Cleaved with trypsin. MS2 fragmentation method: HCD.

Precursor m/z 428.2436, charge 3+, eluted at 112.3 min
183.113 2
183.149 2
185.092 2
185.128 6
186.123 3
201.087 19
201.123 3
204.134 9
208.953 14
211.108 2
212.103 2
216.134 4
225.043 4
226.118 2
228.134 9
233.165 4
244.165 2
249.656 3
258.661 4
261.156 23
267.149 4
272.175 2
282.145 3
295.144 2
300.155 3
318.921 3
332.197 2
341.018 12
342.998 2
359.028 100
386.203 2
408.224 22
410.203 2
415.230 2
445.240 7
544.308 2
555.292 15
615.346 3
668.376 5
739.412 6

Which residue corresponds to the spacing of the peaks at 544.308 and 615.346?
The spacing comes out at 71.038. That corresponds to alanine (A), residue mass 71.037.

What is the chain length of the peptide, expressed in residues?
12 residues long.

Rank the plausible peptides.
SKQTVALFFGGK
Confidence in the match: 99%

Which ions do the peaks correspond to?
y3+ 261.16 | y4+ 408.22 | y5+ 555.29 | y2+ 204.13 | b4+ 445.24 | y7+ 739.41 | y6+ 668.38 | b2+ 216.13 | y2-H2O+ 186.12 | b6+ 615.35 | b5+ 544.31 | int ALF 332.20

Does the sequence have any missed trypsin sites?
1: after K2.

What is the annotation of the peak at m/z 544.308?
The peak at m/z 544.308 is b5+: the first 5 residues (SKQTV), charge 1+.

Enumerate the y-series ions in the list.
y2, y3, y4, y5, y6 and y7.